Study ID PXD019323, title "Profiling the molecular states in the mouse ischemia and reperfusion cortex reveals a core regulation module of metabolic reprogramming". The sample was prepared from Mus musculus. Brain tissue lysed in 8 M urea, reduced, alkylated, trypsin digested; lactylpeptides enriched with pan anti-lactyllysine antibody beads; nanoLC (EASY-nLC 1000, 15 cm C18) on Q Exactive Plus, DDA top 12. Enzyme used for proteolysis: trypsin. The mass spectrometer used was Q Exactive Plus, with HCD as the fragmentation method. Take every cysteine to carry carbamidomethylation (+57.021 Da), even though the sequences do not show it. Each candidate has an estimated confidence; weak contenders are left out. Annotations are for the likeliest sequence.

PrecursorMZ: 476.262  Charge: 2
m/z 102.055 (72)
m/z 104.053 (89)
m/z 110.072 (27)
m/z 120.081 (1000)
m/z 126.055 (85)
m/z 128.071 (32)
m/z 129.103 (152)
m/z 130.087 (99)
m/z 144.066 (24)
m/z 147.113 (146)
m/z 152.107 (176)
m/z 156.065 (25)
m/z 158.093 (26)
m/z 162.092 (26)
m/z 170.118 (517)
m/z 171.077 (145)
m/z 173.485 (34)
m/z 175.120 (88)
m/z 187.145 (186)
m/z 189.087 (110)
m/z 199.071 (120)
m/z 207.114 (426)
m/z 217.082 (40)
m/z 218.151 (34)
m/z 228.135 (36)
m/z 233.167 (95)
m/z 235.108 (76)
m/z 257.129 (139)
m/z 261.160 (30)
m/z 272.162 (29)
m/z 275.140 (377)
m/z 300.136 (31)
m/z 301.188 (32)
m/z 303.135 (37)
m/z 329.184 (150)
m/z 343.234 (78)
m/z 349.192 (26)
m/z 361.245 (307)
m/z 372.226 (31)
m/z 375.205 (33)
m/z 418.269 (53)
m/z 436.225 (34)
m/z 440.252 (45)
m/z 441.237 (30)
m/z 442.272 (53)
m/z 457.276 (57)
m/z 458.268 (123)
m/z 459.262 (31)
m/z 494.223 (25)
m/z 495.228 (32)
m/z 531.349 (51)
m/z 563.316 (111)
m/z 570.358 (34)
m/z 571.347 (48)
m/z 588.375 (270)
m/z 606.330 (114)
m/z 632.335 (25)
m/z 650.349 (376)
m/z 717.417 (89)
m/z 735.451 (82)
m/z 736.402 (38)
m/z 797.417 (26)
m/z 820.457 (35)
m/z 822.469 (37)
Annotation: 147.113 [y1 +K], 361.245 [y2 +K(+86.04)], 418.269 [y3 +G], 531.349 [y4 +I], 717.417 [y6 +AD], 235.108 [b2 +SF], 129.103 [y1-H2O], 130.087 [y1-NH3], 343.234 [y2-H2O], 207.114 [a2], 120.081 [imm. F]
Leading candidate: SFADIGK(+86.04)K, leaning